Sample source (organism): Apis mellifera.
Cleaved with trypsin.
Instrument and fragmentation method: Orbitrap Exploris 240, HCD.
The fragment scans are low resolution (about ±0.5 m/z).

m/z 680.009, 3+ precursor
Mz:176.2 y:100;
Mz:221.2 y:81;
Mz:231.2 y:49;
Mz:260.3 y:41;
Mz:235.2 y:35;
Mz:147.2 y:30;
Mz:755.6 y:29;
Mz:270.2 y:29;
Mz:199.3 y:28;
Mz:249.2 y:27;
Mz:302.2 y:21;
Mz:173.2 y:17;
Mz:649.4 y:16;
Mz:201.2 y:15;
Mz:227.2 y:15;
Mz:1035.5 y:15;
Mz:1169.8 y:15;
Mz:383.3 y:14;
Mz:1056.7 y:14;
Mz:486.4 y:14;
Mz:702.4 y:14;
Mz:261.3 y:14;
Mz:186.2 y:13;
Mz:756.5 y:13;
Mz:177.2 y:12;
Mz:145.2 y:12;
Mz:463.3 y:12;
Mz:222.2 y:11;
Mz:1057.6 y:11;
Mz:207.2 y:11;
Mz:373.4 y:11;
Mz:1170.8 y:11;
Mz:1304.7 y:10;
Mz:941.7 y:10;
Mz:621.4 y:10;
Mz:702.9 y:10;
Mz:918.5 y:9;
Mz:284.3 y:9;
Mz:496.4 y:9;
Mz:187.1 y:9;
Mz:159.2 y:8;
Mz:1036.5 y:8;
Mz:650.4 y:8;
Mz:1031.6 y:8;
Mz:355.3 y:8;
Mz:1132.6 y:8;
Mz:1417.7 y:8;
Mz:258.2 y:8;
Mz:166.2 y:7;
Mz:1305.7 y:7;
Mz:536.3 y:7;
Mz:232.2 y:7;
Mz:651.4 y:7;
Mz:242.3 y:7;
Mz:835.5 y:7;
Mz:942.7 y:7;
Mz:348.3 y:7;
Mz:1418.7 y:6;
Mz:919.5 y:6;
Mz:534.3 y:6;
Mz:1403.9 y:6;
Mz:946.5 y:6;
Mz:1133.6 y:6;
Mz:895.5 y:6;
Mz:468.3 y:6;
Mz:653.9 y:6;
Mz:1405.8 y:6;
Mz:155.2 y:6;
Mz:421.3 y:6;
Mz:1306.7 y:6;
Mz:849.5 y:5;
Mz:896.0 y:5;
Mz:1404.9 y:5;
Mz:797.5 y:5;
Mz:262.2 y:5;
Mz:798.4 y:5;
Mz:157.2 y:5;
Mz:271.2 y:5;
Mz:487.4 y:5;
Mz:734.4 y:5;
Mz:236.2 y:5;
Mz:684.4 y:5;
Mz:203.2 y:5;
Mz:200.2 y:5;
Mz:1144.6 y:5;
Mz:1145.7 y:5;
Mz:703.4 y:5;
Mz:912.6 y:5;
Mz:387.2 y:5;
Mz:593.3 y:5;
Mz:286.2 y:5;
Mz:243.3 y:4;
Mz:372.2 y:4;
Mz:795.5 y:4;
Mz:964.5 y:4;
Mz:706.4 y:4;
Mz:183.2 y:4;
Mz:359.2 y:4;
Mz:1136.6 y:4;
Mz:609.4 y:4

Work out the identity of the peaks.
147.2 y1; 221.2 a2; 231.2 b2-H2O; 242.3 y2-H2O; 249.2 b2; 260.3 y2; 302.2 b3-H2O; 355.3 y3-H2O; 373.4 y3; 421.3 a4; 486.4 y4; 487.4 y4 isotope; 653.9 y12++; 702.4 y13++; 755.6 y7; 756.5 y7 isotope; 795.5 y15++; 895.5 y17++; 941.7 y9; 942.7 y9 isotope; 1056.7 y10; 1057.6 y10 isotope; 1136.6 b11-H2O; 1169.8 y11; 1170.8 y11 isotope; 1403.9 y13; 1404.9 y13 isotope

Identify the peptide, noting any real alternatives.
FTAEGEPHLDGEPGDLILK (confident, 99%)

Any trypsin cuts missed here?
Missed cleavages: none.